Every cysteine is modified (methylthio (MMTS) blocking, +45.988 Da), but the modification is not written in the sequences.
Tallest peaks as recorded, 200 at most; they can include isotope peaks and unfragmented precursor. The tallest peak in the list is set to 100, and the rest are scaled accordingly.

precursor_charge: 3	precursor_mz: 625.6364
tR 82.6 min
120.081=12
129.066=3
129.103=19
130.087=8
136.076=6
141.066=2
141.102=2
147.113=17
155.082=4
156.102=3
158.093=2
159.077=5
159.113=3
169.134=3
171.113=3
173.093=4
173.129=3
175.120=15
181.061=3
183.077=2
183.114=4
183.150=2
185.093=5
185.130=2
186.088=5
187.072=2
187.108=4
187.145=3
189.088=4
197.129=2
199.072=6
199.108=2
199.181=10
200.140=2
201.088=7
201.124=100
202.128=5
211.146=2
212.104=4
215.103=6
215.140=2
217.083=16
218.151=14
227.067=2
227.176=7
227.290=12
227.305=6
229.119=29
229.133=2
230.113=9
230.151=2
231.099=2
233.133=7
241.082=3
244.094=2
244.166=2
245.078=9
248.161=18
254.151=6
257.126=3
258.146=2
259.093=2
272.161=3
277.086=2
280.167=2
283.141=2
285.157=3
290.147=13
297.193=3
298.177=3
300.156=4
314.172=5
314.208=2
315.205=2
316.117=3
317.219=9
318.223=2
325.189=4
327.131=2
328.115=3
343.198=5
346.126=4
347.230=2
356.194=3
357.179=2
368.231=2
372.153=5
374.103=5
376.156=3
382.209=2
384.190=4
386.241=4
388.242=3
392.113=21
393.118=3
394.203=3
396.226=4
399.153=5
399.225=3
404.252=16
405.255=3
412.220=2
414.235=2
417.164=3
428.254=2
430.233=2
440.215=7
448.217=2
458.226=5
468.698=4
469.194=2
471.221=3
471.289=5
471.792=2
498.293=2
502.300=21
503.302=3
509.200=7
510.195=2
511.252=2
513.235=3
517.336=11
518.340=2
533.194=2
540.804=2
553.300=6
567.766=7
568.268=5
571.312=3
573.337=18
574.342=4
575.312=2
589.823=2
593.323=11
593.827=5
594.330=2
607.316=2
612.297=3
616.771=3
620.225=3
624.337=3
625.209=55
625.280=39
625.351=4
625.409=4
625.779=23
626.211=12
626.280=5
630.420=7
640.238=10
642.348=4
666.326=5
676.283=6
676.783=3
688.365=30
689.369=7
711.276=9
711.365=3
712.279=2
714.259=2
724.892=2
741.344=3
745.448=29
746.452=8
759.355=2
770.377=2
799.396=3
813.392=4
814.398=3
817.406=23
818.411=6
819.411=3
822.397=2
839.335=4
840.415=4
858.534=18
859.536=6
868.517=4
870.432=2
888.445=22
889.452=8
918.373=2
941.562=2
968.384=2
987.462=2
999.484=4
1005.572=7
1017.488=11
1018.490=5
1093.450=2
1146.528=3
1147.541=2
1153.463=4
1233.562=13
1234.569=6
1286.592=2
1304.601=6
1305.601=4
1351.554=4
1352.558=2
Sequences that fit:
1. DIAGTLASEEAEDAGQVAK [99%]
Matched intensity: 47%
Bond coverage: 16 of 18
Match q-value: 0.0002
Order taken from the database: D1-I2, G15-Q16
Labelled peaks: int AG (129.066), y1-H2O (129.103), y1-NH3 (130.087), int GT-H2O (141.066), y1 (147.113), int GQ-CO (158.093), int GT (159.077), y3++ (159.113), int VA (171.113), int EA-CO (173.093), int EA-H2O (183.077), int IA (185.130), int GQ (186.088), int DA (187.072), int TL-CO (187.145), int SE-CO (189.088), int TL-H2O (197.129), int SE-H2O (199.072), y2-H2O (200.140), int EA (201.088), a2 (201.124), a2 isotope (202.128), int AGT-H2O (212.104), int TL (215.140), int SE (217.083), y2 (218.151), int ED-H2O (227.067), b2 (229.119), int AGT (230.113), int EE-CO (231.099), int EE-H2O (241.082), int DAG (244.094), int ED (245.078), int AGQ (257.126), int EE (259.093), a3 (272.161), int GQV (285.157), b3 (300.156), int AED (316.117), y3 (317.219), y3 isotope (318.223), int SEE-H2O (328.115), int IAGT (343.198), int SEE (346.126), int AGQV (356.194), b4 (357.179), int DAGQ (372.153), int ASEE (417.164), y4-NH3 (428.254), a5 (430.233), b5-H2O (440.215), b5 (458.226), y5 (502.300), y5 isotope (503.302), b6-H2O (553.300), b6 (571.312), y6 (573.337), y6 isotope (574.342), b7 (642.348), y7 (688.365), y7 isotope (689.369), b8-H2O (711.365), y8-H2O (799.396), y8 (817.406), y8 isotope (818.411), y8 2nd isotope (819.411), b9-H2O (840.415), y9-H2O (870.432), y9 (888.445), y9 isotope (889.452), b10 (987.462), y10-H2O (999.484), y10 (1017.488), y10 isotope (1018.490), y11 (1146.528), y11 isotope (1147.541), y12 (1233.562), y12 isotope (1234.569), y13-H2O (1286.592), y13 (1304.601), y13 isotope (1305.601)

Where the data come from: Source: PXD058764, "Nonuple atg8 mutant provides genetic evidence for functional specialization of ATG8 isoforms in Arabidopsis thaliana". The biological material was derived from Arabidopsis thaliana. Experimental condition: strain: Col-0; material: seedlings, 7-day-old; extract: streptavidin pull-down of biotinylated proteins, on-bead trypsin digest. enzyme=trypsin. Fragmentation was carried out by HCD, with Orbitrap Exploris 480 as the instrument.